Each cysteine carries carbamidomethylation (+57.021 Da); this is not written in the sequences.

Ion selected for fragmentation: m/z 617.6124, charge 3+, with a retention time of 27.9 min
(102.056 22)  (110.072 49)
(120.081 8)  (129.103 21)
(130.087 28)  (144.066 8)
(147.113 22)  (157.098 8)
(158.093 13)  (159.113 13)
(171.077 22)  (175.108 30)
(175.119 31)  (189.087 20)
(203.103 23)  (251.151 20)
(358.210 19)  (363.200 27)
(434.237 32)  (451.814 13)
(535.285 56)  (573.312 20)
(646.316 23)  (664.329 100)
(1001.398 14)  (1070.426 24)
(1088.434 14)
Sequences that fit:
- TTDLHTCGDSVETASTR: 0.99
PTMs: only the fixed ones; Molecular formula: C72H119N23O32S; Calculated mass: 1849.8112 Da; Error: +2.2 ppm; Bonds covered: 8 of 16; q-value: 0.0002; Species: Equus caballus; Neutral mass: 1849.815 Da
Peak identities:
* 664.329 = y6
* 535.285 = y5
* 110.072 = H immonium
* 434.237 = y4
* 175.119 = y1
* 175.108 = a2
* 363.200 = y3
* 1070.426 = b10-H2O
* 203.103 = b2
* 646.316 = y6-H2O
* 102.056 = E immonium
* 171.077 = int. ST-H2O
* 251.151 = int. LH
* 189.087 = int. ST
* 1001.398 = b9
* 1088.434 = b10
* 158.093 = y1-NH3

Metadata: The sample was taken from Equus caballus. Sample details: material: synovial fluid; extract: ProteoMiner depleted. The digest was prepared with trypsin. What were the spectra measured on? Q Exactive.